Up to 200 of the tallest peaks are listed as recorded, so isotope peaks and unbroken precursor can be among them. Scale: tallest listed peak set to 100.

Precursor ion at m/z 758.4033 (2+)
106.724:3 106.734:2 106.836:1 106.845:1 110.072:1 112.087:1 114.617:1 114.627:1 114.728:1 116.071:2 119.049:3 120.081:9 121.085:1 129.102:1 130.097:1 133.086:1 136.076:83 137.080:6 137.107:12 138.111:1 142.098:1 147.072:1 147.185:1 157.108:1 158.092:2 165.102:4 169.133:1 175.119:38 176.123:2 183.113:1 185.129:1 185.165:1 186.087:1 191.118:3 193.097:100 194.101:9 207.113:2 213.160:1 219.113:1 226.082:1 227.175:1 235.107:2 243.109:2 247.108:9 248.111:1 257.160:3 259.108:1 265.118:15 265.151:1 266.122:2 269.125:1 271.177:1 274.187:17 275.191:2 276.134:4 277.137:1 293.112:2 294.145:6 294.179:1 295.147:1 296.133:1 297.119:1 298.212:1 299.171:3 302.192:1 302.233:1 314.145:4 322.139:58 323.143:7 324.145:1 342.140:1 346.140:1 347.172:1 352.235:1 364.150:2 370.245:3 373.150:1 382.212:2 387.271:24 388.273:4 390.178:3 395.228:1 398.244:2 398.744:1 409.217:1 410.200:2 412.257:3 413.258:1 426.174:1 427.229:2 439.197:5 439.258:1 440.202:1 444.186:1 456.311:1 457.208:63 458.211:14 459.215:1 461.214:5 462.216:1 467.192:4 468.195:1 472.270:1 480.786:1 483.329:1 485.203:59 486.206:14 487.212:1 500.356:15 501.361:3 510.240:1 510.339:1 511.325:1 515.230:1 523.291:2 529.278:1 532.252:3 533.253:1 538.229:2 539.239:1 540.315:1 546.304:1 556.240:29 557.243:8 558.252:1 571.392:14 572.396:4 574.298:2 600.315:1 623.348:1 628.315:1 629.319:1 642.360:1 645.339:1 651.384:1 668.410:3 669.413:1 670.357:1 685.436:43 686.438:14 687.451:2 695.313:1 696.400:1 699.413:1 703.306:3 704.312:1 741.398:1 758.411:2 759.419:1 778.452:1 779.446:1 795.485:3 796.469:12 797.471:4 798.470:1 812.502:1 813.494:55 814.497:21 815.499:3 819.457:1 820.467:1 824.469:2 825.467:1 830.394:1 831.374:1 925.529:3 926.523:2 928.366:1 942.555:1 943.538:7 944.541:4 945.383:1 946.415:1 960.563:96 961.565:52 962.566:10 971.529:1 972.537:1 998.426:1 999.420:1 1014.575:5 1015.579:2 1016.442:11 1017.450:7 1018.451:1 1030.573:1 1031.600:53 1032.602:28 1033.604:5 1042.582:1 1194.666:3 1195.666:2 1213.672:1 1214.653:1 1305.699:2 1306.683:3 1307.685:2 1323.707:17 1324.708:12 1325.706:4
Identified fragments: -
ID: none found
Precursor neutral mass: 1514.792 Da

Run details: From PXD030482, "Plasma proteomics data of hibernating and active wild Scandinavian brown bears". Sample from Ursus arctos arctos. Experimental condition: material: blood plasma (EDTA); extract: 50K MWCO filter permeate. The proteins underwent trypsin digestion. Mass spectrometer: Q Exactive HF. Fragmentation method: HCD.